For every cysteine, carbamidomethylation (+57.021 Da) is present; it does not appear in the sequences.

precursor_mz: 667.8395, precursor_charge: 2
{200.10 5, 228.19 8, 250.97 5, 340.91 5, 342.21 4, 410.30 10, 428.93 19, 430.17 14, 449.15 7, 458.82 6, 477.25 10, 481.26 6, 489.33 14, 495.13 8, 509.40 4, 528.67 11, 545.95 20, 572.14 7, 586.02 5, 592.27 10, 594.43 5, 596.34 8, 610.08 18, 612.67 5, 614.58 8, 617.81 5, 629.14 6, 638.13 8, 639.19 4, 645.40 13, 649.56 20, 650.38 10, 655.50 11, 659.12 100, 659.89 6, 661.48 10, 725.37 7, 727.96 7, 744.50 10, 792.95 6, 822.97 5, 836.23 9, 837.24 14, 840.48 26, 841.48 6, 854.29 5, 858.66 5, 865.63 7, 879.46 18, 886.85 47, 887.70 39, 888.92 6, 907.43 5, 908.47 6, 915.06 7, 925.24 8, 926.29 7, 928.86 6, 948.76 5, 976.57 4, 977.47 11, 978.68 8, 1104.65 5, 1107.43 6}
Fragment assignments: 410.30 [y(4)+], 481.26 [y(5)+ +A], 594.43 [y(6)+ +L], 725.37 [y(7)+ +M], 840.48 [y(8)+ +D], 977.47 [y(9)+ +H], 489.33 [y(9)++], 545.95 [y(10)++ +L], 495.13 [b(4)+], 610.08 [b(5)+ +D], 854.29 [b(7)+ +ML], 925.24 [b(8)+ +A], 477.25 [b(4)-H2O+], 592.27 [b(5)-H2O+], 836.23 [b(7)-H2O+], 907.43 [b(8)-H2O+], 1107.43 [b(10)-H2O+], 659.12 [p-H2O++], 841.48 [y(8)+ 13C]
What it could be: {"EDLHDMLASLGK[Label:13C(6)]": "99%"}
Mods: a heavy SILAC label on K12
Molecular formula: C50[13C]6H93N15O20S
Theoretical neutral mass: 1333.6643 Da
Mass error: +0.1 ppm
Bond coverage: 7 of 11
Observed mass: 1333.664 Da
Residues the ladder does not order: E1-D2, S9-K12

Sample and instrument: organism=Mus musculus. Sample conditions: treatment: pulsed SILAC heavy lysine diet. Digestion enzyme: trypsin. Fragmentation = CID. Fragment tolerance: 0.5 m/z.